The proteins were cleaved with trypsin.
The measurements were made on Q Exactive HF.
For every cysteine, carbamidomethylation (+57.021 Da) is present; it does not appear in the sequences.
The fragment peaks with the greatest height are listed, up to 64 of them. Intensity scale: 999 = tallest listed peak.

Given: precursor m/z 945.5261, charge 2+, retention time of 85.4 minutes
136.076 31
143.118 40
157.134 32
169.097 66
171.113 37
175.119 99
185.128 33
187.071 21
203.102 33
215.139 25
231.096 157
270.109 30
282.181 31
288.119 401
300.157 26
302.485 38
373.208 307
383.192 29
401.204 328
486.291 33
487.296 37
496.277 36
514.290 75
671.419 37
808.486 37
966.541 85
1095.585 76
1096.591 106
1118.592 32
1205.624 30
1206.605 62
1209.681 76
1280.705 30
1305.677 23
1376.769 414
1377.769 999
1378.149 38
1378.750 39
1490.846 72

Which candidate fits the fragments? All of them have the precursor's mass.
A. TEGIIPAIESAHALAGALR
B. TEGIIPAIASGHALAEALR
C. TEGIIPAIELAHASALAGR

Result: A, TEGIIPAIESAHALAGALR.

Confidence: 0.99
Labelled peaks:
| m/z | ion |
|---|---|
| 143.12 | int(GI-CO) |
| 157.13 | int(AI-CO) |
| 169.10 | int(PA) |
| 171.11 | int(GI) |
| 175.12 | y1 |
| 185.13 | int(AI) |
| 187.07 | int(EG) |
| 203.10 | a2 |
| 231.10 | b2 |
| 270.11 | b3-H2O |
| 282.18 | int(IPA) |
| 288.12 | b3 |
| 300.16 | int(EGI) |
| 373.21 | a4 |
| 383.19 | b4-H2O |
| 401.20 | b4 |
| 486.29 | a5 |
| 487.30 | y5 |
| 496.28 | b5-H2O |
| 514.29 | b5 |
| 671.42 | y7 |
| 808.49 | y8 |
| 966.54 | y10 |
| 1095.59 | y11 |
| 1376.77 | y14 |